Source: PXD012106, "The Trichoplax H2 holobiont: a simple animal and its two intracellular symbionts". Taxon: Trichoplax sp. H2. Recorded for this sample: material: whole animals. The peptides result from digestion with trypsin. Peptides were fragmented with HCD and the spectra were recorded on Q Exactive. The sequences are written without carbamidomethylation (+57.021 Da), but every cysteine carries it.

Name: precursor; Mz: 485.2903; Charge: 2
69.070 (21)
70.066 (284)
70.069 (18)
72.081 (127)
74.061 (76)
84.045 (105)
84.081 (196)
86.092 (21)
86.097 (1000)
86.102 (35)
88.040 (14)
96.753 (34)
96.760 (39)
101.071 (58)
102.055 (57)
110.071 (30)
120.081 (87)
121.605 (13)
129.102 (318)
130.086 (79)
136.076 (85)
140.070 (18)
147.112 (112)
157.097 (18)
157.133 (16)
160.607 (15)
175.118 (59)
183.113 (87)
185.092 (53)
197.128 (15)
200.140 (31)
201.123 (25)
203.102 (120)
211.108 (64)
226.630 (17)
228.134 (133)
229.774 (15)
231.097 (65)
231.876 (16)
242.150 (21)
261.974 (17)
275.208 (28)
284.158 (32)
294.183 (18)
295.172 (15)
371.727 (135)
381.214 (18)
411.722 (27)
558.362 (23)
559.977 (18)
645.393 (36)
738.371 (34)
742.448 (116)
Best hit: INPSVLQAK (prob. 95%)
Mods: none
Calculated monoisotopic mass: 968.5655 Da
Explained intensity: 72%
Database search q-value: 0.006
Protein: Phosphatidylinositol-specific phospholipase C X domain-containing protein (TRIADDRAFT_57375, B3RZ97)
Residues: 5-13
Assignments:
| m/z | ion |
|---|---|
| 70.066 | imm(P) |
| 72.081 | imm(V) |
| 84.045 | imm(Q-NH3) |
| 84.081 | imm(K-NH3) |
| 86.097 | imm(L/I) |
| 101.071 | imm(Q) |
| 129.102 | y1-H2O |
| 130.086 | y1-NH3 |
| 147.112 | y1 |
| 157.097 | int PS-CO |
| 185.092 | int PS |
| 200.140 | a2 |
| 201.123 | y2-NH3 |
| 211.108 | b2-NH3 |
| 228.134 | b2 |
| 242.150 | int LQ |
| 284.158 | int PSV |
| 371.727 | y7^2 |
| 558.362 | y5 |
| 645.393 | y6 |
| 742.448 | y7 |